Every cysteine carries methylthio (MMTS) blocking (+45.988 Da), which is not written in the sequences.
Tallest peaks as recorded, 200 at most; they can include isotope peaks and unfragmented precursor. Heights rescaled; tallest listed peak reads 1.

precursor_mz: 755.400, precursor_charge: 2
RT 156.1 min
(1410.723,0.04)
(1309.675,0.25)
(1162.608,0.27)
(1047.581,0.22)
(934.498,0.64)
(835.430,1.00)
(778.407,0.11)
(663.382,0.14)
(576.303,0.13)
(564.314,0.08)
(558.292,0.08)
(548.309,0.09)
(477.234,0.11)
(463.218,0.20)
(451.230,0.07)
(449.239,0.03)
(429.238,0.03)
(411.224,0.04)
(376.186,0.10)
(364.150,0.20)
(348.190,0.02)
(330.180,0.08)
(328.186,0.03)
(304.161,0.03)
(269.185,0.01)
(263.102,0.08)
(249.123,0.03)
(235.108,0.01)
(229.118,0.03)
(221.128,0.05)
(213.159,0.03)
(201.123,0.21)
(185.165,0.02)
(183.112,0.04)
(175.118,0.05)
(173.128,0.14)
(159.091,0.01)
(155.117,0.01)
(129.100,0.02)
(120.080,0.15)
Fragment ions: 175.118 = y1 +R, 304.161 = y2 +E, 451.230 = y3 +F, 564.314 = y4 +L, 663.382 = y5 +V, 778.407 = y6 +D, 835.430 = y7 +G, 934.498 = y8 +V, 1047.581 = y9 +L, 1162.608 = y10 +D, 1309.675 = y11 +F, 1410.723 = y12 +T, 201.123 = b2 +VT, 348.190 = b3 +F, 463.218 = b4 +D, 576.303 = b5 +L, 183.112 = b2-H2O, 330.180 = b3-H2O, 558.292 = b5-H2O, 173.128 = a2, 548.309 = a5, 185.165 = int LV-CO, 213.159 = int LV, 221.128 = int TF-CO, 229.118 = int DL, 235.108 = int FD-CO, 249.123 = int TF, 263.102 = int FD, 328.186 = int DLV, 364.150 = int TFD, 376.186 = int FDL, 477.234 = int TFDL, 120.080 = F immonium
ID: VTFDLVGDVLFER (prob. 0.99)
Formula: C70H108N16O21; Calculated mass: 1508.7875 Da; Bonds covered: 12 of 12; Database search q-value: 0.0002; Protein match: FABP domain-containing protein (HPBE_LOCUS19360, A0A183GBA0); Position in protein: 135-147; Taxon: Heligmosomoides polygyrus; Specificity: one end was not made by the enzyme; Residues the ladder does not order: none

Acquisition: Taxon: Heligmosomoides polygyrus bakeri. Experimental condition: material: excretory-secretory products; time: L4 stage (6 days post infection). The enzyme used for digestion was trypsin. The peptides were measured on LTQ Orbitrap Elite.